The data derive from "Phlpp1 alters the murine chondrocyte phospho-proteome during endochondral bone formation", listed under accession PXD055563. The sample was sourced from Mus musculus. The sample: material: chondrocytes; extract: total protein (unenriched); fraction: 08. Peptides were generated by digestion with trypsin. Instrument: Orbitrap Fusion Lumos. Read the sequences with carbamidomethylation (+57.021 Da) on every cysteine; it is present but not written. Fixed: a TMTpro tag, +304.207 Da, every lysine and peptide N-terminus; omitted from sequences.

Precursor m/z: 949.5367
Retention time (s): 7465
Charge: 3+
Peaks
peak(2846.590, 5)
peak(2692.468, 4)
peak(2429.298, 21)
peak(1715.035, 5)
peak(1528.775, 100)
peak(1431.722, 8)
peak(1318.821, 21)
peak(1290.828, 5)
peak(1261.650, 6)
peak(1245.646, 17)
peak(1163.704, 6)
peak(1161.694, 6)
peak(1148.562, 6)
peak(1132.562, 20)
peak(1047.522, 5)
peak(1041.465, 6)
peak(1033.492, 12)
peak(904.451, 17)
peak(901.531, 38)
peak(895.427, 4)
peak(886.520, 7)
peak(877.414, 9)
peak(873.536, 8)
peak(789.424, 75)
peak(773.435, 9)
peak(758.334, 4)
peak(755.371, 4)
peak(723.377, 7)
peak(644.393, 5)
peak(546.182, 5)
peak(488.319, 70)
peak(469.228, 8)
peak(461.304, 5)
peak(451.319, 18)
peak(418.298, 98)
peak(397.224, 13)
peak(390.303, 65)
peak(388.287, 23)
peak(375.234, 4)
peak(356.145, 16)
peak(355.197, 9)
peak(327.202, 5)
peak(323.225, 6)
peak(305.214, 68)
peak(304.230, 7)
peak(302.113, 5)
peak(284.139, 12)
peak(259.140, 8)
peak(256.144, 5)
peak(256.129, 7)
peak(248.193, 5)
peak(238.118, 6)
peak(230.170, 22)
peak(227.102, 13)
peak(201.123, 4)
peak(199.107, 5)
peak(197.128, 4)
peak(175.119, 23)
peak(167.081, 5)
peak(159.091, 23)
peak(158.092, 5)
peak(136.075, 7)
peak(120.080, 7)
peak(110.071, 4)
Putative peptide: IPEELKPWLVEDWDLVTR
Conf.: almost certain
Modified residues: only the fixed ones
Monoisotopic mass: 2845.5875 Da
Precursor mass error: +0.3 ppm
Share of listed intensity explained: 79%
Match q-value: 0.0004
Species: Mus musculus
Stretches of unproven order: P2-E3, W13-D14, V16-T17
Interpreted peaks:
175.119,y1
375.234,y3
488.319,y4
789.424,y6
904.451,y7
1033.492,y8
1132.562,y9
1245.646,y10
1431.722,y11
1528.775,y12
2429.298,y17
418.298,b1
644.393,b3
773.435,b4
886.520,b5
1318.821,b6
1715.035,b9
158.092,y1-NH3
259.140,y2-NH3
390.303,a1
1290.828,a6
2846.590,parent
199.107,int(PE-CO)
201.123,int(VT)
227.102,int(PE)
256.144,int(PW-CO)
284.139,int(PW)
302.113,int(DW)
356.145,int(PEE)
397.224,int(PWL)
469.228,int(PEEL)
546.182,int(EDWD)
901.531,int(PEELK)
159.091,imm(W)
305.214,intact tag